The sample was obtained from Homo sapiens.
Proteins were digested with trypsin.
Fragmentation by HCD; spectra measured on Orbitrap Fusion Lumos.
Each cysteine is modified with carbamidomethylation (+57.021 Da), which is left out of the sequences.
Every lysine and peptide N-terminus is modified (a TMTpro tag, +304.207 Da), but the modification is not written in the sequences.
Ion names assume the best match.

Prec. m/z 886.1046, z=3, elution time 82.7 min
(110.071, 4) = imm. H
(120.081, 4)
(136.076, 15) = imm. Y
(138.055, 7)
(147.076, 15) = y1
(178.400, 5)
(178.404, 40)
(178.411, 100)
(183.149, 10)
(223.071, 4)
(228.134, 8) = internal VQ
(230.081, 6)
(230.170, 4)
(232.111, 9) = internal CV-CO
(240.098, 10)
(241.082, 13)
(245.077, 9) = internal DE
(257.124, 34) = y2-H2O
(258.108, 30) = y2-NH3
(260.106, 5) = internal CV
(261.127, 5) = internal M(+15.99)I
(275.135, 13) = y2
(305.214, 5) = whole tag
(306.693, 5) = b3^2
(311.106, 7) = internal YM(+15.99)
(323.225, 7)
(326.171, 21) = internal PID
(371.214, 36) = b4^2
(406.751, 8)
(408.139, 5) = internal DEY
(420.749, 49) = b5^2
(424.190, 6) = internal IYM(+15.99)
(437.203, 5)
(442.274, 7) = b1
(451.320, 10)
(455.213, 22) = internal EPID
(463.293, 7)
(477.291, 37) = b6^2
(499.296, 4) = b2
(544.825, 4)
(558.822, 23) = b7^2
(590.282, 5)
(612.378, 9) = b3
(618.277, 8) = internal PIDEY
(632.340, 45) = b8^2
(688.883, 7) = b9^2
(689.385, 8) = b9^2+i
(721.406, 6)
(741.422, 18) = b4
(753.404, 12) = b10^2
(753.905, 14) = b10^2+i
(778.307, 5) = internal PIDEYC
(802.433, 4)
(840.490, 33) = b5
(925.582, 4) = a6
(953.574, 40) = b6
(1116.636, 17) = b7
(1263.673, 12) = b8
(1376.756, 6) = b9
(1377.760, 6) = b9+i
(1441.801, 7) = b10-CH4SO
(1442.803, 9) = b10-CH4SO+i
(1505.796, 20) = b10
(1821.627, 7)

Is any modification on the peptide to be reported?
Yes, report oxidation on M8.

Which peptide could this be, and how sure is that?
* HGLEVIYM(+15.99)IEPIDEYCVQQ, probability 99%

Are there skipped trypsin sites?
There are none.